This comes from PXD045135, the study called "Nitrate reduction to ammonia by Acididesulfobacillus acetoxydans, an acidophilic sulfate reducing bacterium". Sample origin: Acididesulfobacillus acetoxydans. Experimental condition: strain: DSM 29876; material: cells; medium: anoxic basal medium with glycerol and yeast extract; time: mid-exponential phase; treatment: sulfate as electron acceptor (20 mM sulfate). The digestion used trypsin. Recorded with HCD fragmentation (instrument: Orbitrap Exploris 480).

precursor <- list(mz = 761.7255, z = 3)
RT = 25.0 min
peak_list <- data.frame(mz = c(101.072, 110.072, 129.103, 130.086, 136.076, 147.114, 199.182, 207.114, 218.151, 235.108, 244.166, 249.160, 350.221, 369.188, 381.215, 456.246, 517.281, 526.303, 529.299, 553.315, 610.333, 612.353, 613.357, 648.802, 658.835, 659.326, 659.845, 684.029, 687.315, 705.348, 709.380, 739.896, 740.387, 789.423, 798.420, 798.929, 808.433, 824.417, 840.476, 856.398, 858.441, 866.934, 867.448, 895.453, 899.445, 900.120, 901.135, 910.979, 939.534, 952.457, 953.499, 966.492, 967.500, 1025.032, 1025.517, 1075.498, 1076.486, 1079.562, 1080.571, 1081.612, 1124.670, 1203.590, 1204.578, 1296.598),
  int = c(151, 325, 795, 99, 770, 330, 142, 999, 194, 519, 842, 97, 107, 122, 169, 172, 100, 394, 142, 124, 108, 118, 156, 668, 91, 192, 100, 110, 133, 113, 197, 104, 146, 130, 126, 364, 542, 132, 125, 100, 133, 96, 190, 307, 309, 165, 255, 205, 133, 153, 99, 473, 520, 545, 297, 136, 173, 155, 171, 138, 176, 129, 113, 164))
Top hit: AYLDSHPYQKIAADSLQYAK at M+1, 60%; or AYLDSHPYQ(deam)KIAADSLQYAK, 25%; or something unlisted, 15%
The 1 Da shift has two readings: isotope or deamidation.
Protein: Bacterial extracellular solute-binding protein (DEACI_4041, A0A8S0W5J7) | Location: 371-390
Peak assignments (best match):
207.114	a(2)
129.103	y(1)-18
136.076	immonium Y
967.500	y(9) iso1
235.108	b(2)
966.492	y(9)
147.114	y(1)
110.072	immonium H
895.453	y(8)
709.380	y(6)
218.151	y(2)
1080.571	y(10) iso1
381.215	y(3)
1079.562	y(10)
101.072	immonium Q
1075.498	b(9)
858.441	y(15)-17^2
687.315	b(6)
824.417	y(7)
789.423	y(14)-18^2
1203.590	b(10)
798.420	y(14)^2
517.281	internal PYQK
659.845	y(12)-17^2
130.086	y(1)-17
658.835	b(11)^2